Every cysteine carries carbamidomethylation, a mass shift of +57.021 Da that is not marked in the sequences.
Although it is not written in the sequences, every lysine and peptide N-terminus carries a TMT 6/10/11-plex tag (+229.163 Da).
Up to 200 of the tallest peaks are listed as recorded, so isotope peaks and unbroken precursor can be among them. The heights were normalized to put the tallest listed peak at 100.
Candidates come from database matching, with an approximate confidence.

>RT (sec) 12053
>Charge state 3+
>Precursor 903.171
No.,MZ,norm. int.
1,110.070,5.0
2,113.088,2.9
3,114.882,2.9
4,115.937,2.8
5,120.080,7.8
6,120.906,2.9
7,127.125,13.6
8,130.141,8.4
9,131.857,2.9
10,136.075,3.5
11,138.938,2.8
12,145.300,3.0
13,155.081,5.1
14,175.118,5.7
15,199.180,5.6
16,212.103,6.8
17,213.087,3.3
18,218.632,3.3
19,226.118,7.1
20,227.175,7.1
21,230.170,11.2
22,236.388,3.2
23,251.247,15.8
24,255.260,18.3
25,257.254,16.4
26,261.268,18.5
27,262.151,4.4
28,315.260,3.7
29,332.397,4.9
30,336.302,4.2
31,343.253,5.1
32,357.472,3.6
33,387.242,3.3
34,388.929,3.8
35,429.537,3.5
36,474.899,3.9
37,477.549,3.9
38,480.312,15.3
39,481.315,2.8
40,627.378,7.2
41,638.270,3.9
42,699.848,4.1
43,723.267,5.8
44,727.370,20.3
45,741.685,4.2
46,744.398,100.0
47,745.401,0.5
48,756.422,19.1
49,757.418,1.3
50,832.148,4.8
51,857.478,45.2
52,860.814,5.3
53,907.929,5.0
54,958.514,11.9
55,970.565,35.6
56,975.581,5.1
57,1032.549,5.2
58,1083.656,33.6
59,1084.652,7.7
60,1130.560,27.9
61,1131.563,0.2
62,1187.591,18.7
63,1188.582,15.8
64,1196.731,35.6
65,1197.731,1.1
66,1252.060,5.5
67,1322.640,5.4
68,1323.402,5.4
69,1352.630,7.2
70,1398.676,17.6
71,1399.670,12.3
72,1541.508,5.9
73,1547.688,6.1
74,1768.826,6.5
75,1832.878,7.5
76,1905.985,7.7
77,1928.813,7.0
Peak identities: y1 (175.118), y2 (262.151), y8 (744.398), y10 (970.565), y11 (1083.656), y12 (1196.731), b1 (343.253), b2 (480.312), b3 (627.378), b4 (756.422), b5 (857.478), b6 (958.514), b8 (1130.560), b9 (1187.591), b11 (1398.676), b11 2+ (699.848), y8-NH3 (727.370), y21-NH3 2+ (1032.549), a1 (315.260), GP internal (155.081), II-CO internal (199.180), PN internal (212.103), PGA internal (226.118), II internal (227.175), H immonium (110.070), F immonium (120.080), tag ion (230.170), tag reporter (127.125), tag reporter (130.141), b2 13C (481.315), y8 13C (745.401), b4 13C (757.418), y11 13C (1084.652), b8 13C (1131.563), y12 13C (1197.731), b11 13C (1399.670)
Top candidate: LHFETTGDGPNIILLLPGALGSSR
Certainty: 0.99
Modifications: only the fixed ones | Molecular formula: C119[13C]4H200N31[15N]O36 | Cleavages seen: 15 of 23 | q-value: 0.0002 | Protein's organism: Mytilus galloprovincialis | Observed mass: 2706.491 Da | Residues whose order the peaks leave open: G7-D8, P10-N11, P17-S22

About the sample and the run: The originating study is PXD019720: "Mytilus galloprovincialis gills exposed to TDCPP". Taxonomy: Mytilus galloprovincialis. Conditions of this sample: run type: fraction series; material: gills; mixed conditions: control, solvent control (acetone) and TDCPP 10 µg/L at 7 and 28 days; extract: high pH reversed-phase peptide fraction; fraction: fraction 7. The peptides result from digestion with trypsin. Source instrument: LTQ Orbitrap Elite.